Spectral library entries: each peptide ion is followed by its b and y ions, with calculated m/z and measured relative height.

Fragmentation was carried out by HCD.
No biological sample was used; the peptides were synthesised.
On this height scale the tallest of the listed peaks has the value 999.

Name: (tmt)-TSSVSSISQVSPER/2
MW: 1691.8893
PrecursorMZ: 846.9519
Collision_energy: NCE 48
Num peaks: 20
175.1190 999 y1
304.1616 40 y2
331.2179 430 b1
401.2143 290 y3
418.2499 370 b2
488.2463 160 y4
505.2820 729 b3
587.3148 50 y5
604.3503 360 b4
691.3824 350 b5
715.3734 20 y6
778.4144 340 b6
802.4053 40 y7
891.4985 60 b7
915.4894 20 y8
978.5305 50 b8
1002.5214 20 y9
1089.5535 30 y10
1106.5891 20 b9
1362.6859 10 y13

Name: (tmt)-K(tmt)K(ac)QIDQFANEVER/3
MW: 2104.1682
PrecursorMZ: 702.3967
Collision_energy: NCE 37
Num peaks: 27
175.1190 999 y1
294.2177 100 b1^2+
304.1616 90 y2
379.2704 250 b2^2+
403.2299 240 y3
443.2997 649 b3^2+
499.8418 140 b4^2+
532.2725 50 y4
557.3552 829 b5^2+
587.4281 50 b1
621.3845 290 b6^2+
646.3155 70 y5
694.9188 140 b7^2+
717.3526 130 y6
730.4373 100 b8^2+
757.5336 20 b2
787.4587 90 b9^2+
851.9800 70 b10^2+
864.4210 90 y7
885.5922 30 b3
901.5143 10 b11^2+
966.0356 60 b12^2+
992.4796 200 y8
1107.5065 90 y9
1113.7032 20 b5
1220.5906 40 y10
1348.6492 20 y11

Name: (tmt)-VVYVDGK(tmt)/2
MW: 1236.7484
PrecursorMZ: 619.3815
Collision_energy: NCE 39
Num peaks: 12
329.2386 819 b1
376.2757 90 y1
428.3070 509 b2
433.2972 999 y2
548.3242 280 y3
591.3704 290 b3
647.3926 190 y4
690.4388 130 b4
805.4657 270 b5
810.4559 270 y5
862.4872 20 b6
909.5243 240 y6

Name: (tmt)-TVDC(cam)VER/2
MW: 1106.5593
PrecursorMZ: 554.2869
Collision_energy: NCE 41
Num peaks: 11
175.1190 999 y1
304.1616 20 y2
331.2179 190 b1
403.2299 40 y3
430.2863 180 b2
545.3132 759 b3
563.2606 699 y4
678.2875 40 y5
705.3439 579 b4
777.3560 120 y6
804.4123 120 b5

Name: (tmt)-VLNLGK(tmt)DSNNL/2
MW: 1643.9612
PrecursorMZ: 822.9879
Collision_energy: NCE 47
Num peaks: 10
329.2386 999 b1
442.3227 390 b2
556.3656 450 b3
599.8817 40 b7^2+
643.3976 40 b8^2+
669.4497 80 b4
726.4711 60 b5
757.4406 30 b10^2+
919.5046 10 y6
976.5261 50 y7

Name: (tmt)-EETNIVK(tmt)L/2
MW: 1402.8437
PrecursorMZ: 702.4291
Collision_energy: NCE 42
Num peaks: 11
359.2128 410 b1
488.2554 400 b2
489.3598 480 y2
588.4282 340 y3
589.3031 260 b3
636.8818 120 b7^2+
701.5123 110 y4
703.3460 999 b4
816.4301 549 b5
915.4985 300 b6
1045.6455 70 y7

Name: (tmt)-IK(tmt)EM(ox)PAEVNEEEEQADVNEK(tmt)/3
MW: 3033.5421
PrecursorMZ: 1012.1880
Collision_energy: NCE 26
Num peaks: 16
376.2757 500 y1
505.3183 250 y2
619.3613 999 y3
637.3649 500 b7^2+
686.8992 500 b8^2+
718.4297 500 y4
743.9207 250 b9^2+
808.4419 500 b10^2+
833.4566 999 y5
872.9632 500 b11^2+
904.4937 749 y6
937.4845 500 b12^2+
1002.0058 500 b13^2+
1032.5522 500 y7
1066.0352 500 b14^2+
1101.5537 250 b15^2+

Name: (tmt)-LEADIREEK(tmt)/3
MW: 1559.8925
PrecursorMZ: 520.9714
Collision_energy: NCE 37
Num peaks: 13
253.1628 30 y2^2+
343.2543 40 b1
376.2757 40 y1
395.7346 10 y4^2+
452.2767 999 y5^2+
472.2969 50 b2
505.3183 40 y2
543.3340 40 b3
545.3087 20 y7^2+
609.8300 20 y8^2+
634.3609 80 y3
658.3609 490 b4
771.4450 10 b5